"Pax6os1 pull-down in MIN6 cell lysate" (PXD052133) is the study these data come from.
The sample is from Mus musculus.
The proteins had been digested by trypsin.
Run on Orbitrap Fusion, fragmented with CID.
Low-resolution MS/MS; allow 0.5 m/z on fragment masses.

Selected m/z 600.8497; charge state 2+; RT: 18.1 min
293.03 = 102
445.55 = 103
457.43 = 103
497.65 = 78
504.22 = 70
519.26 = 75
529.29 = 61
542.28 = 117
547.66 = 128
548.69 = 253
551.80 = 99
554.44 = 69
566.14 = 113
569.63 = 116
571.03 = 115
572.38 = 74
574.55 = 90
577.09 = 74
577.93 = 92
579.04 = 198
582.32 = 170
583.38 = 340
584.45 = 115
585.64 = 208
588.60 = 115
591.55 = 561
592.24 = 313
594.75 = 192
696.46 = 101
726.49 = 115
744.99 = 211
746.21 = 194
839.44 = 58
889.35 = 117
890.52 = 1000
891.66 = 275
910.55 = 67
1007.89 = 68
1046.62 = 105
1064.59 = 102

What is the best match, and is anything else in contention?
* K[+8.0142]GPALAIQSGDK[+8.0142] - 0.99

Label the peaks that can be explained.
504.22 (y10++), 529.29 (b6-NH3), 542.28 (y5), 591.55 (parent-H2O++), 726.49 (y7), 839.44 (y8), 910.55 (y9), 1046.62 (b11), 1064.59 (y11)

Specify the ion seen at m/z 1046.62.
Ion: b11. m/z: 1046.62. Corresponds to the first 11 residues (KGPALAIQSGD), charge 1+.

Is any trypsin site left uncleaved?
It has none.